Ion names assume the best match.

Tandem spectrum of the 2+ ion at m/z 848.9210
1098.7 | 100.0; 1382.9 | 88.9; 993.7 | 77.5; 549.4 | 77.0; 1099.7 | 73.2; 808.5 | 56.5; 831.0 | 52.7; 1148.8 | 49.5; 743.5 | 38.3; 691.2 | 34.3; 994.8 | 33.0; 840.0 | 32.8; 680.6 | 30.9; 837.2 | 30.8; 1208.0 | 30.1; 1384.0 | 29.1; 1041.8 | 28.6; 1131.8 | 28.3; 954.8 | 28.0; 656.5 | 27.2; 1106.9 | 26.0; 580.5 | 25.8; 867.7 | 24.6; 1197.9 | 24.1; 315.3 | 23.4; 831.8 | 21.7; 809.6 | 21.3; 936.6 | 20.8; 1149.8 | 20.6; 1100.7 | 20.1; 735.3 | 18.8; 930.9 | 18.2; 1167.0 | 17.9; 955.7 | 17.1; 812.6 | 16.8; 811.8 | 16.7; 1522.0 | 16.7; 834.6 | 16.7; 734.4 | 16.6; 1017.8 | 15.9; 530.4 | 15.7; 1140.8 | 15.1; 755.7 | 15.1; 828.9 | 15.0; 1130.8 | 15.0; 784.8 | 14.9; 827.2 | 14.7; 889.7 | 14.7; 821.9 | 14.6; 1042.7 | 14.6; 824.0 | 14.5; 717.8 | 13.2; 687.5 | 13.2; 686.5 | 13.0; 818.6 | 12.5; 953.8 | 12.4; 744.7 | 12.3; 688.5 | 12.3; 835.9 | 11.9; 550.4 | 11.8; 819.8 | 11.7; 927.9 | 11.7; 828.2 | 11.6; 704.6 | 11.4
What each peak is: 549.4 is y5, 680.6 is y6 +M, 808.5 is y8 +GA, 936.6 is y9 +Q, 993.7 is y10 +G, 1106.9 is y11 +L, 1208.0 is y12 +T, 735.3 is y14++ +NF, 704.6 is b6, 889.7 is b8 +GQ, 1017.8 is b10 +GA, 1148.8 is b11 +M, 686.5 is b6-H2O, 687.5 is b6-NH3, 743.5 is b7-H2O, 1130.8 is b11-H2O, 1131.8 is b11-NH3, 315.3 is a3, 840.0 is precursor-H2O++, 550.4 is y5 isotope, 809.6 is y8 isotope, 994.8 is y10 isotope, 1149.8 is b11 isotope
Candidate: IDNFTLGQGAMPASFK
Estimated probability: 99%
Molecular formula: C76H117N19O23S | Theoretical neutral mass: 1695.8290 Da | Matched intensity: 41% | Backbone bonds with an ion: 8 of 15 | Order not fixed by the main ion series: I1-D2, N3-F4, G9-A10, P12-K16

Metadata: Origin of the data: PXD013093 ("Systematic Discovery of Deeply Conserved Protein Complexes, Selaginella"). Sample source (organism): Selaginella moellendorffii. Recorded for this sample: run type: fraction series; material: green tissue; extract: native protein extract, size exclusion chromatography; fraction: SEC fraction 04. The protein sample was treated with trypsin for digestion. Data acquired on Orbitrap Fusion Lumos. Fragment masses are of low resolution, good to about 0.5 m/z.